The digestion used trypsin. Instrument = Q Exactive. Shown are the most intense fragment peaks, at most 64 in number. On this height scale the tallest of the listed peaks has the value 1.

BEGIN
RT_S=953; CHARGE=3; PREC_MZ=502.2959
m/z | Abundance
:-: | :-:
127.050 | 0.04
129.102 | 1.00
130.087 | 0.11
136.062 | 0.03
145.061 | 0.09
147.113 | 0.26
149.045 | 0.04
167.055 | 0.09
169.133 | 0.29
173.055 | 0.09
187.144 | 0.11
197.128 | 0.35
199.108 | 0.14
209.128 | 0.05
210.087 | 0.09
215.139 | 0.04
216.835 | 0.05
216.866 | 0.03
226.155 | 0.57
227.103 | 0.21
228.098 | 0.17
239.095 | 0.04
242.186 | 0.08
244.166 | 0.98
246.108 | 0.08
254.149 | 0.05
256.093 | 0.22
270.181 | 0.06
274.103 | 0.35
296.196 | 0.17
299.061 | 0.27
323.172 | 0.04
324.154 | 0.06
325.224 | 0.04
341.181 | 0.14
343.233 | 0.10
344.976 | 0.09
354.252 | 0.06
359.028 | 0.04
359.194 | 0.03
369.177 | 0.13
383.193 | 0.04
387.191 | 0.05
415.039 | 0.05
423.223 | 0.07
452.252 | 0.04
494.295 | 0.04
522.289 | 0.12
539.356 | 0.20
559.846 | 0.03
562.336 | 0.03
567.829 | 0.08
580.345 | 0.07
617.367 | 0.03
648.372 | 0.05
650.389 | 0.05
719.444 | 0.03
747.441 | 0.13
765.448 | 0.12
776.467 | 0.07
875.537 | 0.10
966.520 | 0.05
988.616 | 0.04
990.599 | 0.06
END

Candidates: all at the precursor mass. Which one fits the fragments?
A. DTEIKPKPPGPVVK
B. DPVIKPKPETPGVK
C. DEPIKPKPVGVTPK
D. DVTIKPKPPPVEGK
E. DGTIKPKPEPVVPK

The answer is E.

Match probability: 99%
Annotation:
y1 +K 147.113
y2 +P 244.166
y3 +V 343.233
y5 +PV 539.356
y5^2 270.181
y7 +PE 765.448
y9 +PK 990.599
y10^2 +K 559.846
b2 +DG 173.055
b3 +T 274.103
b4 +I 387.191
b9 966.520
y1-H2O 129.102
y1-NH3 130.087
y2-H2O 226.155
y3-H2O 325.224
y6-H2O 650.389
y7-H2O 747.441
y8-H2O 875.537
b3-H2O 256.093
b4-H2O 369.177
a2 145.061
a3 246.108
a4 359.194
internal PVV 296.196
internal PEP 324.154
internal KPK 354.252
internal PEPV 423.223
internal PKPE 452.252
internal PEPVV 522.289
internal PKPEPV 648.372